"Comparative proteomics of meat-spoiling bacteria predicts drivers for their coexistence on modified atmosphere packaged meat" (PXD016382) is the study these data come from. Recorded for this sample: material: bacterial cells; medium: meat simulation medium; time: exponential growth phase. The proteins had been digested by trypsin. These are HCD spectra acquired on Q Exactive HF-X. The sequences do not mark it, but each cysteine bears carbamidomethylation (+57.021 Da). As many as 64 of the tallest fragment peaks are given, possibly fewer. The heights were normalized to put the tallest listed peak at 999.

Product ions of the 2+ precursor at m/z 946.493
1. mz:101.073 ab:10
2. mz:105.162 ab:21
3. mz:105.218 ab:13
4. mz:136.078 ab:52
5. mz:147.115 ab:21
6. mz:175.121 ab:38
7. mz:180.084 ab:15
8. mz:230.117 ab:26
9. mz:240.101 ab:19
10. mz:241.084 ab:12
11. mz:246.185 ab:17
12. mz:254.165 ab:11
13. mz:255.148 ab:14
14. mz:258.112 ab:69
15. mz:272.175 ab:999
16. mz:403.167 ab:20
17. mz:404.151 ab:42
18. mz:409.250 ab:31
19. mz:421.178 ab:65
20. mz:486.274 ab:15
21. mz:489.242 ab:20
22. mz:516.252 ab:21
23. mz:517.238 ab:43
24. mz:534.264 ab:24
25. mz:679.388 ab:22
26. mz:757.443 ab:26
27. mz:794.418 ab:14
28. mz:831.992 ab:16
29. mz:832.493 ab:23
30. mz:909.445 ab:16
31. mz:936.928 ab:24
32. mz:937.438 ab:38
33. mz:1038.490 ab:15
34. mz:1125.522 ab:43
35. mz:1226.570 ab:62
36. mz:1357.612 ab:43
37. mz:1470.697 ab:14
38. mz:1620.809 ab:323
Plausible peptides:
* FSTVAGELGSADTLRDPR, 60%
Observed mass: 1890.971 Da
Peaks accounted for: y(1) = 175.12; y(2)-NH3 = 255.15; y(2) = 272.18; y(6) = 757.44; b(16) = 1620.81